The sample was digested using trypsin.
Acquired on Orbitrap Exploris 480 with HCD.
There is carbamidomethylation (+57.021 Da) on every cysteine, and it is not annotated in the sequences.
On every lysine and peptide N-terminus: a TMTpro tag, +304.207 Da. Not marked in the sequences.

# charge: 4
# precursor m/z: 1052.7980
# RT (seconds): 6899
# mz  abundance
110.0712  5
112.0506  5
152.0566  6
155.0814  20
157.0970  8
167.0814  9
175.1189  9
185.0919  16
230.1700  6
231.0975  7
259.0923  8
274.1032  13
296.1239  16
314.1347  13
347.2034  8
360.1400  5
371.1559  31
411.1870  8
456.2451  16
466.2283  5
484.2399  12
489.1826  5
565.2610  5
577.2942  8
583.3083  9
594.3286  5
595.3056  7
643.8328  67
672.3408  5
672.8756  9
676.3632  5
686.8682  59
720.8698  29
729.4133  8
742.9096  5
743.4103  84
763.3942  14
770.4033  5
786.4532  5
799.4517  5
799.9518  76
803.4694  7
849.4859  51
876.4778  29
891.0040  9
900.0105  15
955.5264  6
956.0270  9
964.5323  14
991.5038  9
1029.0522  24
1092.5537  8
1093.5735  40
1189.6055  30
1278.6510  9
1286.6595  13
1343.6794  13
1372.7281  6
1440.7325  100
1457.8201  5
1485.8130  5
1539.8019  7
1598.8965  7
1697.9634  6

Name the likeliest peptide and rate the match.
SRPSAPWTGQIIVTEEEPSEGIVPGPPTDLSVTEATR [confident, 99%]

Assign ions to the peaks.
1440.7325  y14
743.4103  b11++
799.9518  b12++
643.8328  y12++
686.8682  b10++
849.4859  b13++
1093.5735  b17++
371.1559  internal PSEG
1189.6055  y11
876.4778  y8
720.8698  y14++
1029.0522  b16++
155.0814  internal PG
296.1239  internal EPS-H2O
185.0919  internal PS
900.0105  b14++
964.5323  b15++
763.3942  y7
314.1347  internal EPS
274.1032  internal SEG
1286.6595  y12
1343.6794  y13
484.2399  internal PSEGI
891.0040  b14-H2O++
583.3083  internal PSEGIV
956.0270  b15-NH3++
1278.6510  b21++
175.1189  y1
167.0814  internal PS-H2O
991.5038  y9
577.2942  y5
411.1870  internal PPTD
347.2034  y3
1092.5537  y10
157.0970  internal PS-CO
259.0923  internal EE
1598.8965  b12
595.3056  y11++
803.4694  b5
231.0975  internal TE
1539.8019  y15
955.5264  b15-H2O++
1697.9634  b13
1372.7281  b10
489.1826  internal TEEE
565.2610  internal PGPPTD
1457.8201  a11
676.3632  y6
1485.8130  b11
360.1400  internal TEE
594.3286  b8++
770.4033  y15++
672.3408  y13++